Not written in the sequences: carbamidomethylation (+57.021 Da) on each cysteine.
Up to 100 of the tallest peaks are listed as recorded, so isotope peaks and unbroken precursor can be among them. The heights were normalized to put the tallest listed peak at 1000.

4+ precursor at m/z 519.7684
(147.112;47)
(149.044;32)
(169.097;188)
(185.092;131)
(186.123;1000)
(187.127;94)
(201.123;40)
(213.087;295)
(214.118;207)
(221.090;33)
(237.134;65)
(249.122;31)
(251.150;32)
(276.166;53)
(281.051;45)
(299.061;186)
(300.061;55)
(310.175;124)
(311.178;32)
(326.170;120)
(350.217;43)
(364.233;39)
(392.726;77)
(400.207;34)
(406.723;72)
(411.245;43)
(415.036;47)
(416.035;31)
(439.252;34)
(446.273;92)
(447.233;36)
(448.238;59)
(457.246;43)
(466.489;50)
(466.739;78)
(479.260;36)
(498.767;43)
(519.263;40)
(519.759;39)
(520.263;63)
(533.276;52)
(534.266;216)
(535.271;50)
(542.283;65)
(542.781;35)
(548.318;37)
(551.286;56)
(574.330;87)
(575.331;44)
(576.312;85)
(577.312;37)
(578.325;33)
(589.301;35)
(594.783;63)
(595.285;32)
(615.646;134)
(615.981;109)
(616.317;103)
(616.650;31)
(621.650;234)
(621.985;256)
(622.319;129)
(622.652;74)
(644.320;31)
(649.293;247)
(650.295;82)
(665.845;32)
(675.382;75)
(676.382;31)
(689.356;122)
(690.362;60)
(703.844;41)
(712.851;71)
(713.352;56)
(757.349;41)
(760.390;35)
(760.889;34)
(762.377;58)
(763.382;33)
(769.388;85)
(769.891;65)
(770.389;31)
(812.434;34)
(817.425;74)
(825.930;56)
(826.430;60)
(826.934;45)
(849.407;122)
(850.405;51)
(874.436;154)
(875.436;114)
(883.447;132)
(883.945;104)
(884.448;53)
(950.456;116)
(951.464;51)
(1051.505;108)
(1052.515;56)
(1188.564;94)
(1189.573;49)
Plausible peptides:
#1 NVPDILHVHTTSIN[+0.9840]SHYK | 99%
Precursor neutral mass: 2075.044 Da | Residues whose order the peaks leave open: N1-V2
Annotation:
ion	m/z
y1	147.112
y2	310.175
y3	447.233
y4	534.266
y5	649.293
y6	762.377
y7	849.407
y8	950.456
y9	1051.505
y10	1188.564
y10 2+	594.783
y11 2+	644.320
y12 2+	712.851
y13 2+	769.388
y14 2+	825.930
y15 2+	883.447
y15 3+	589.301
y16 3+	621.650
y16 4+	466.489
b2	214.118
y12-H2O 2+	703.844
y13-H2O 2+	760.390
y14-NH3 2+	817.425
y15-H2O 2+	874.436
a2	186.123
internal-PD-CO	185.092
internal-SI	201.123
internal-PD	213.087
internal-HV	237.134
internal-LH	251.150
internal-PDI	326.170
internal-LHV	350.217
internal-ILH	364.233
internal-PDIL	439.252
internal-DILH	479.260
internal-PDILH	576.312
internal-PDILHV	675.382
a2 isotope	187.127
y2 isotope	311.178
y16 4+ isotope	466.739
y4 isotope	535.271
internal-PDILH isotope	577.312
y10 2+ isotope	595.285
y16 3+ isotope	621.985
y16 3+ 2nd isotope	622.319
y16 3+ 3rd isotope	622.652
y5 isotope	650.295
internal-PDILHV isotope	676.382
y12 2+ isotope	713.352
y13-H2O 2+ isotope	760.889
y6 isotope	763.382
y13 2+ isotope	769.891
y13 2+ 2nd isotope	770.389
y14 2+ isotope	826.430
y14 2+ 2nd isotope	826.934
y7 isotope	850.405
y15 2+ isotope	883.945
y15 2+ 2nd isotope	884.448
y8 isotope	951.464
y9 isotope	1052.515
y10 isotope	1189.573

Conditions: Biological source: Nezara viridula. The enzyme used for digestion was trypsin. Run on Q Exactive Plus.